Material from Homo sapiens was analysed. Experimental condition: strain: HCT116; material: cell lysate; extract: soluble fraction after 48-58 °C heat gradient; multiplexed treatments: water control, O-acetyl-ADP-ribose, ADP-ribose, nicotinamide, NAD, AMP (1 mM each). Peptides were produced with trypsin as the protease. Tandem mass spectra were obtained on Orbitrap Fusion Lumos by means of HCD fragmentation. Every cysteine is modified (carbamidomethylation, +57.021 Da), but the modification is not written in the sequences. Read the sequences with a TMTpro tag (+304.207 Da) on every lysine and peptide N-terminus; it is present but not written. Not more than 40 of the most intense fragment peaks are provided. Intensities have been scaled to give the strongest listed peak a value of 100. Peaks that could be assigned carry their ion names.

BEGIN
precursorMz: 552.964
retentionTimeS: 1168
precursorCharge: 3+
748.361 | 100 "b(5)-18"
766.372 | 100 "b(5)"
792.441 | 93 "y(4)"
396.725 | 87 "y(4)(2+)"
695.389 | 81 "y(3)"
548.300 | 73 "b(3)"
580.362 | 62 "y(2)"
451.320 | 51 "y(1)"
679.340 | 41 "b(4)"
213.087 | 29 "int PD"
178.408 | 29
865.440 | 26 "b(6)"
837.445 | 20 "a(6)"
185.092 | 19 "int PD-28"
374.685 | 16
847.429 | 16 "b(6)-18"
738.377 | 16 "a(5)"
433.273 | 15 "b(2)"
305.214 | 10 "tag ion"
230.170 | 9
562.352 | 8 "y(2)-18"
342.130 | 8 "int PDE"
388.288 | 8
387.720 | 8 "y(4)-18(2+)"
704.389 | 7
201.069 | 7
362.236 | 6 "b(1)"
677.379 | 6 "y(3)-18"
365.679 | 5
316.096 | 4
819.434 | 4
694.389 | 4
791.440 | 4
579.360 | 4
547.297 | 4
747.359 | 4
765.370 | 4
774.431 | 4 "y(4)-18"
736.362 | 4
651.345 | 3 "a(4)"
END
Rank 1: GADMSVPDEK, confident
Matched intensity: 88% | Bond coverage: 9 of 9 | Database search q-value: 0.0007 | Protein match: Rabankyrin-5 (ANKFY1, Q9P2R3) | Position in protein: 678-687